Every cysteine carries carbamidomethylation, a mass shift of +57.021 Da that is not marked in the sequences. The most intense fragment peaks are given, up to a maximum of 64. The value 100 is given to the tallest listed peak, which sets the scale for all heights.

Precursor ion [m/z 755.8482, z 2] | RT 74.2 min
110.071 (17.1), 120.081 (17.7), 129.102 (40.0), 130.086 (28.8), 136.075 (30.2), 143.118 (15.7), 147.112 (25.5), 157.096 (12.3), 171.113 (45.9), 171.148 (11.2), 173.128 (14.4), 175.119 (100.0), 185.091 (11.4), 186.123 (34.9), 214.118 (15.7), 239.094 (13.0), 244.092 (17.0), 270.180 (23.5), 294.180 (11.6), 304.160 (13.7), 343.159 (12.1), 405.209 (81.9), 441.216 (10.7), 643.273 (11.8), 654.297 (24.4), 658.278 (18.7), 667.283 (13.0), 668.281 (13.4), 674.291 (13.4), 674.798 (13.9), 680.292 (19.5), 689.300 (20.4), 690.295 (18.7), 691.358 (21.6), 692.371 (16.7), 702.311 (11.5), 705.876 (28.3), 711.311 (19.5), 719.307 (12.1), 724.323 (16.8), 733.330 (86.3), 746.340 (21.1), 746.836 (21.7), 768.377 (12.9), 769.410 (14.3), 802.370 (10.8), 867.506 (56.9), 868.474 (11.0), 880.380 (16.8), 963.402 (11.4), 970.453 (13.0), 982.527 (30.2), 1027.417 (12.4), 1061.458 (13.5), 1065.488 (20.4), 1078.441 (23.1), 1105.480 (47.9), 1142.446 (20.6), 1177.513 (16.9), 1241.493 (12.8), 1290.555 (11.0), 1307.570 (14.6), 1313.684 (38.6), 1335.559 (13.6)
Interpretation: GLVVDM[+15.9949]NGFEEER 99%
Molecular formula: C63H99N17O24S
Bond coverage: 8 of 12
From protein: Alanine--tRNA ligase, cytoplasmic (Aars1, Q8BGQ7)
Protein positions: 433-445
Protein's organism: Mus musculus
Residues whose order the peaks leave open: G1-L2, N7-G8, F9-E11
Labelled peaks:
110.071 (17.1) "?", 120.081 (17.7) "F immonium", 129.102 (40.0) "?", 130.086 (28.8) "?", 136.075 (30.2) "?", 143.118 (15.7) "a2", 147.112 (25.5) "?", 157.096 (12.3) "?", 171.113 (45.9) "b2", 171.148 (11.2) "?", 173.128 (14.4) "?", 175.119 (100.0) "y1", 185.091 (11.4) "?", 186.123 (34.9) "?", 214.118 (15.7) "?", 239.094 (13.0) "?", 244.092 (17.0) "?", 270.180 (23.5) "b3", 294.180 (11.6) "?", 304.160 (13.7) "y2", 343.159 (12.1) "?", 405.209 (81.9) "?", 441.216 (10.7) "?", 643.273 (11.8) "?", 654.297 (24.4) "?", 658.278 (18.7) "?", 667.283 (13.0) "?", 668.281 (13.4) "?", 674.291 (13.4) "?", 674.798 (13.9) "?", 680.292 (19.5) "?", 689.300 (20.4) "?", 690.295 (18.7) "?", 691.358 (21.6) "?", 692.371 (16.7) "?", 702.311 (11.5) "?", 705.876 (28.3) "?", 711.311 (19.5) "?", 719.307 (12.1) "?", 724.323 (16.8) "?", 733.330 (86.3) "?", 746.340 (21.1) "?", 746.836 (21.7) "p-H2O++", 768.377 (12.9) "?", 769.410 (14.3) "?", 802.370 (10.8) "b8", 867.506 (56.9) "?", 868.474 (11.0) "?", 880.380 (16.8) "y7", 963.402 (11.4) "?", 970.453 (13.0) "?", 982.527 (30.2) "?", 1027.417 (12.4) "y8", 1061.458 (13.5) "b10-NH3", 1065.488 (20.4) "?", 1078.441 (23.1) "y9-CH4SO", 1105.480 (47.9) "?", 1142.446 (20.6) "y9", 1177.513 (16.9) "y10-CH4SO", 1241.493 (12.8) "y10", 1290.555 (11.0) "?", 1307.570 (14.6) "?", 1313.684 (38.6) "?", 1335.559 (13.6) "?"

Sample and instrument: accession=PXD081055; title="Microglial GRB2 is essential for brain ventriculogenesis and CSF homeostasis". Species sampled: Mus musculus. Recorded for this sample: material: whole brain; genotype: microglia-specific Grb2 knockout (Cx3cr1-Cre Grb2 fl/fl); health: hydrocephalus. The peptides come from proteins digested with trypsin. Fragment spectra were generated by HCD and measured on Q Exactive Plus.